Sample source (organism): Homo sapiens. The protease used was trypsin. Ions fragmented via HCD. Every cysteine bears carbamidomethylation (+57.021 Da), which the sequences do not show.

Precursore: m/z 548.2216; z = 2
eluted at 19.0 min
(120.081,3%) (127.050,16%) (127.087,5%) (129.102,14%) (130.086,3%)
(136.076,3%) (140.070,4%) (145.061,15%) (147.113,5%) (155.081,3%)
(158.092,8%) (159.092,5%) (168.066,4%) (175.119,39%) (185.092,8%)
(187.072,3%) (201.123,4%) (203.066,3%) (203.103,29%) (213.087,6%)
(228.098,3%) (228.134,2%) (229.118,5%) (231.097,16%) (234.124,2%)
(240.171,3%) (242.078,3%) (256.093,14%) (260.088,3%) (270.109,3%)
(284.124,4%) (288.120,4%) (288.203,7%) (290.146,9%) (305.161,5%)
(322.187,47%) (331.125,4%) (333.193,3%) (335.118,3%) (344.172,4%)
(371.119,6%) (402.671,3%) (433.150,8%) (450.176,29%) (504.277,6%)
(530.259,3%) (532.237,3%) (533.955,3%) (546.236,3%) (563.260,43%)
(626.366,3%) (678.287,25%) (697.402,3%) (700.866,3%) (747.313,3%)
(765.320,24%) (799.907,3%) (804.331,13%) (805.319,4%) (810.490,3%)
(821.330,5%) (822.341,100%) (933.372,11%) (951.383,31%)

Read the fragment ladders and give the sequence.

Given a precursor m/z of 548.2216 and a charge of 2+, the neutral mass equals 1094.429 Da.

y ions: C-terminus first, starting mass water plus a proton (19.018):
y1 175.119: +156.101 = R
y2 290.146: +115.027 = D
y3 450.176: +160.030 = C(+57.02)
y4 563.260: +113.084 = L/I
y5 678.287: +115.027 = D
y6 765.320: +87.033 = S
y7 822.341: +57.021 = G
y8 951.383: +129.042 = E
From the final y ion to the whole peptide (MH+): 144.05 = a gap consistent with G + S

Starting from a proton (1.007), the b series reads from the N-terminus:
b 145.061: +144.054 = a gap consistent with G + S
b 331.125: +186.064 = a gap consistent with W, or A + D, or E + G

Putting the steps together: {144.054}EGSDLCDR. This is not a full sequence. L is written for L/I.

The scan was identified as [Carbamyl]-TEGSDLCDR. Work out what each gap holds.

144.054 = [Carbamyl]-T (calculated 144.053)
Peptide mass: 1094.430 Da (calculated).

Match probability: 0.99
Ions assigned: y7 = 822.34 | y4 = 563.26 | y1 = 175.12 | y8 = 951.38 | y3 = 450.18 | y5 = 678.29 | y6 = 765.32 | b1 = 145.06 | b2-H2O = 256.09 | y7-H2O = 804.33 | y8-H2O = 933.37 | y2 = 290.15 | y1-NH3 = 158.09 | y3-NH3 = 433.15 | int. DL = 229.12 | b3 = 331.13 | y7-NH3 = 805.32 | int. DL-CO = 201.12 | y6-H2O = 747.31 | int. SD = 203.07 | y7-H2O++ = 402.67 | int. EG = 187.07 | y4-NH3 = 546.24 | int. GSD-H2O = 242.08 | int. GSD = 260.09